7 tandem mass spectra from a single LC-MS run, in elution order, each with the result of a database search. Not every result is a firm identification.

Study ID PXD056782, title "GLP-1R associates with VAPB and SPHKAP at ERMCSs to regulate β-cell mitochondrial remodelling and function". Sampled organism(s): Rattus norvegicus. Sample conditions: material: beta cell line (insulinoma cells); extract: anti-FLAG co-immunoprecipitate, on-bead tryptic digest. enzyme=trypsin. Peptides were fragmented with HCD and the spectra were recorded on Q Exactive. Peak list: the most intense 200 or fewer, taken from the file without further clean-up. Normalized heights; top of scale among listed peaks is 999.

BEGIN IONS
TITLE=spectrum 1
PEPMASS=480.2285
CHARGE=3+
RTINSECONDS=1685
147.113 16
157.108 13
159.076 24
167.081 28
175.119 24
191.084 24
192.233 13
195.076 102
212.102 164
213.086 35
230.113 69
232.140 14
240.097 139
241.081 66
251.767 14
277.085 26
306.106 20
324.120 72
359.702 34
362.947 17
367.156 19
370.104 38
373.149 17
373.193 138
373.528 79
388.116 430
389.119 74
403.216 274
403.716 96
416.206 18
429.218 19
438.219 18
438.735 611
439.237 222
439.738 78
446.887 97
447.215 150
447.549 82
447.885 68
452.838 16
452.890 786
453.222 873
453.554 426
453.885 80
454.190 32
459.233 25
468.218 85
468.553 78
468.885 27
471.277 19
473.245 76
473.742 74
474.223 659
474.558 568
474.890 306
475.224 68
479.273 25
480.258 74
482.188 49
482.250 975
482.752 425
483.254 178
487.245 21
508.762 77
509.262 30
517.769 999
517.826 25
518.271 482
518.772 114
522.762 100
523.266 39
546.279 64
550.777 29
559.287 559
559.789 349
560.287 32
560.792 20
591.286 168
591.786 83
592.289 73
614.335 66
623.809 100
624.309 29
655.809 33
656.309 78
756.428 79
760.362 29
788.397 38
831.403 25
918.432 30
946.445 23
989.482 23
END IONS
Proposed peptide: none found

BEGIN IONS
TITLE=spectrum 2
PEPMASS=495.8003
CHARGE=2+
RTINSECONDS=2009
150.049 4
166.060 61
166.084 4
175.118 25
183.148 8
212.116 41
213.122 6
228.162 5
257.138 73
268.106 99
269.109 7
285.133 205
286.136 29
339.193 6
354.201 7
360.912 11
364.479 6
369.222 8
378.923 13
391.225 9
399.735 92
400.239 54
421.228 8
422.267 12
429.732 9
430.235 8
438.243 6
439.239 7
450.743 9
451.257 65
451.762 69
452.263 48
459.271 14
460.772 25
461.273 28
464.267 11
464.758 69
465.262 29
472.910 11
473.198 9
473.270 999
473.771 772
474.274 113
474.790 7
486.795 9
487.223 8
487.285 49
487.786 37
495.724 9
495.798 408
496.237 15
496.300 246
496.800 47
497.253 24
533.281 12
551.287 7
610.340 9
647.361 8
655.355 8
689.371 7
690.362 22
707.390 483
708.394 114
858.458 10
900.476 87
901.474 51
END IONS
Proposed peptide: not identified

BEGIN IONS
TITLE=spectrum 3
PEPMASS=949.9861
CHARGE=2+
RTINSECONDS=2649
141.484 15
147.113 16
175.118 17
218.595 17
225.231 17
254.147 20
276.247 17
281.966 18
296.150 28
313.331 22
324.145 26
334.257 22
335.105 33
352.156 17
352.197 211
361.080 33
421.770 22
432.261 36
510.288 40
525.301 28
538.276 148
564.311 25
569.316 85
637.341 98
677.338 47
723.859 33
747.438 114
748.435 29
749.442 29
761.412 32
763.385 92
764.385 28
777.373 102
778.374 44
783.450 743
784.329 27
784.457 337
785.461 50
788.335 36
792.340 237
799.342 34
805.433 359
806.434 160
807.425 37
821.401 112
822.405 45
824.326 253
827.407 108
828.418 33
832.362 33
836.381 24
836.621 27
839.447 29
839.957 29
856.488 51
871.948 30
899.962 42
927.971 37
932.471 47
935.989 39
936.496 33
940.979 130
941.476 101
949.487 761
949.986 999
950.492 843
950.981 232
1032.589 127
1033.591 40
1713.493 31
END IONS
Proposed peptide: no peptide assigned

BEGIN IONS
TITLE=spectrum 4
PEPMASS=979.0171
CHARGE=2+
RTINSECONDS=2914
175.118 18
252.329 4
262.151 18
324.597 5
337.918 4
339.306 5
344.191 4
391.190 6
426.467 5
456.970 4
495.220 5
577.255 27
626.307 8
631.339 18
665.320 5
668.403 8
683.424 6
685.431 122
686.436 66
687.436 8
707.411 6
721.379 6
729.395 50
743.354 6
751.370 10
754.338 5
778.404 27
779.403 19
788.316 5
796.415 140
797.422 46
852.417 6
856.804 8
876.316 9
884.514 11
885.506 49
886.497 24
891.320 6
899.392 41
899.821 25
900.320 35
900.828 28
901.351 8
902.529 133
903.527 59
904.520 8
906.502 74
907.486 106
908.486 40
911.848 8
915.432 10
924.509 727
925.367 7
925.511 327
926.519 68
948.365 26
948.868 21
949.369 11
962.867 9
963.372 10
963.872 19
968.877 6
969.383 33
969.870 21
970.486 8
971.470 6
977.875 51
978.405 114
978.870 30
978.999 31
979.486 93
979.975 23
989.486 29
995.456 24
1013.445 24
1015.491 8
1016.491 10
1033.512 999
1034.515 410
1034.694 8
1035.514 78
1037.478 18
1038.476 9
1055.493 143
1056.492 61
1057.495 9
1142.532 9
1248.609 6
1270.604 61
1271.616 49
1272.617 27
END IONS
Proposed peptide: no reliable match

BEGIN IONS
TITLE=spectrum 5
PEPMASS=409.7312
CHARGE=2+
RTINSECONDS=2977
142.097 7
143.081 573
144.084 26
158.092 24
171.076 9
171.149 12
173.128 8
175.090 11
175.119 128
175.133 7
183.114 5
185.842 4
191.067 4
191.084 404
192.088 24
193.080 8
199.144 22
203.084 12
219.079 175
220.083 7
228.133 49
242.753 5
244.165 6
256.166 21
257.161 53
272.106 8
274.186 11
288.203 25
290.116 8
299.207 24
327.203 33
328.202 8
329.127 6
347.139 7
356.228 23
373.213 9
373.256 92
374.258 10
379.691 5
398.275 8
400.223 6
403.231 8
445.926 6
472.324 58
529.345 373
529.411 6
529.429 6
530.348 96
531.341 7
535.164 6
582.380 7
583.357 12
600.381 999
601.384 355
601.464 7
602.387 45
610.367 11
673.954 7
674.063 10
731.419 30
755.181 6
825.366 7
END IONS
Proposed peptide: M(ox)AAALAVR (0.70); or something unlisted (0.30)
Peak assignments:
- 175.119: y(1)
- 274.186: y(2)
- 529.345: y(5)
- 600.381: y(6)
- 219.079: b(2)
- 290.116: b(3)
- 158.092: y(1)-NH3
- 257.161: y(2)-NH3
- 583.357: y(6)-NH3
- 272.106: b(3)-H2O
- 191.084: a(2)
- 143.081: internal-AA
- 256.166: internal-AAL
- 327.203: internal-AAAL
- 144.084: internal-AA 13C
- 192.088: a(2) 13C
- 220.083: b(2) 13C
- 530.348: y(5) 13C
- 601.384: y(6) 13C
- 602.387: y(6) 13C2

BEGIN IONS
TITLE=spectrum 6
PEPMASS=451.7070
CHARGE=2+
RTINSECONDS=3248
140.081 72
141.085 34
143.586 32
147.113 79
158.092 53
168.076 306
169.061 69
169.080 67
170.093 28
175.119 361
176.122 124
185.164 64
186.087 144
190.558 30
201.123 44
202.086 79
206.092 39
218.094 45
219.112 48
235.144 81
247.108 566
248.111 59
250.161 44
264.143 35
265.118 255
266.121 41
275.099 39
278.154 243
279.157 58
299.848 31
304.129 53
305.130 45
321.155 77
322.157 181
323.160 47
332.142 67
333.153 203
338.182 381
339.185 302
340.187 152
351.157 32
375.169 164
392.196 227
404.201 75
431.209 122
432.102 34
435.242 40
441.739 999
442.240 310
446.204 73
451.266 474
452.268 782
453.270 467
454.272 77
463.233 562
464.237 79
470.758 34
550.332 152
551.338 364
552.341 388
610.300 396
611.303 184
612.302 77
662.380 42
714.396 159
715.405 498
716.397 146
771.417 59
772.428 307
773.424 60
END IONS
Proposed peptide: EYFANMK (0.95)
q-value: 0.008
Stretches of unproven order: E1-Y2
Peak assignments:
- 147.113: y(1)
- 278.154: y(2)
- 392.196: y(3)
- 463.233: y(4)
- 610.300: y(5)
- 375.169: y(3)-NH3
- 446.204: y(4)-NH3
- 275.099: b(2)-H2O
- 265.118: a(2)
- 333.153: internal-FAN
- 266.121: a(2) 13C
- 279.157: y(2) 13C
- 464.237: y(4) 13C
- 611.303: y(5) 13C
- 612.302: y(5) 13C2

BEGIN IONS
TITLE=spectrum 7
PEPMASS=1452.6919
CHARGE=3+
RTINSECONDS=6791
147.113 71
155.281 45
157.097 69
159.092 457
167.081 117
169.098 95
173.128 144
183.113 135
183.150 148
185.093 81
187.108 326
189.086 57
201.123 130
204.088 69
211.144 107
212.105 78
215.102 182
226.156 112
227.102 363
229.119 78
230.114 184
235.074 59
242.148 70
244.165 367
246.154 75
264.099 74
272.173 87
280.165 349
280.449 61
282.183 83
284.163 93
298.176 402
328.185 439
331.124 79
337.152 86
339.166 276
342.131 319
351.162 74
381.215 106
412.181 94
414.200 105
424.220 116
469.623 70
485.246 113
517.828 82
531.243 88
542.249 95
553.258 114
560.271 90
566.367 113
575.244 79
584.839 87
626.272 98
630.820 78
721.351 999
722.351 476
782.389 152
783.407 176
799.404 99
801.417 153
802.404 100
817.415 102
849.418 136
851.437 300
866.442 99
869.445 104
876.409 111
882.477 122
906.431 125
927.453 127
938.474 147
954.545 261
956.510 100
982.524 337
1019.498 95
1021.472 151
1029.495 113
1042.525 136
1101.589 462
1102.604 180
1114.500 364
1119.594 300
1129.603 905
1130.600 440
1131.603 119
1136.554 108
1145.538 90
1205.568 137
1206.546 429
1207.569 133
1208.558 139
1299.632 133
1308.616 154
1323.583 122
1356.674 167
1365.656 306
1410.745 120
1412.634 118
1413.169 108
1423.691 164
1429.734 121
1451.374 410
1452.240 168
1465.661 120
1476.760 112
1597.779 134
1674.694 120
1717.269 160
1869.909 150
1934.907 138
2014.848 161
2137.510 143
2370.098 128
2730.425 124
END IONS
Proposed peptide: no reliable match